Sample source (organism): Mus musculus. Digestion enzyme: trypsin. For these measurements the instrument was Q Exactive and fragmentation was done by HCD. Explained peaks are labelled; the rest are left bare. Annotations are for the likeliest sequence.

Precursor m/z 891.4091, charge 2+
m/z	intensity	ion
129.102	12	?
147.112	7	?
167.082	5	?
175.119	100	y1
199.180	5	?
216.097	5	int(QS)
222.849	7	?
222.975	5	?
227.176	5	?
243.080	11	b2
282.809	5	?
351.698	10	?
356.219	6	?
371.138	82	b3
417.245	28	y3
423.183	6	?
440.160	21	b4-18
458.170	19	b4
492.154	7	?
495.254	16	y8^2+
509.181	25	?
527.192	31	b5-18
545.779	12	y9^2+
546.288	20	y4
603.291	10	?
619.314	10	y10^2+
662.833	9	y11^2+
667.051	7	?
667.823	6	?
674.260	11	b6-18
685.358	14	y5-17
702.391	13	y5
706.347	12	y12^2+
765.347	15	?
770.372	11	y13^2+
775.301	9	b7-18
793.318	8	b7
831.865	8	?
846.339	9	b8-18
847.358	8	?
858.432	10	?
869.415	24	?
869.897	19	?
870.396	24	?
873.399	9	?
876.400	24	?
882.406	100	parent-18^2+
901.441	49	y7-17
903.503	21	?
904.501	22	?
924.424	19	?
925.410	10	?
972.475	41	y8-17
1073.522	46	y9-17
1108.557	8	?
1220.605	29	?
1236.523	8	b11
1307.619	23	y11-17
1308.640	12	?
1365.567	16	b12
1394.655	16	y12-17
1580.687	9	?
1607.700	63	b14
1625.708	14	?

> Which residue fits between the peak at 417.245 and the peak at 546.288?
Subtraction gives 129.043, which matches the residue mass of glutamate (E) (129.043).

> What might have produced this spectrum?
  (pyro)-QMQSSFTASERELER, 0.99

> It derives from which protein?
Kinectin (Ktn1, Q61595), residues 1153 to 1167.

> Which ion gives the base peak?
The peak at m/z 175.119 comes from y1, that is, the last residue (R), charge 1+.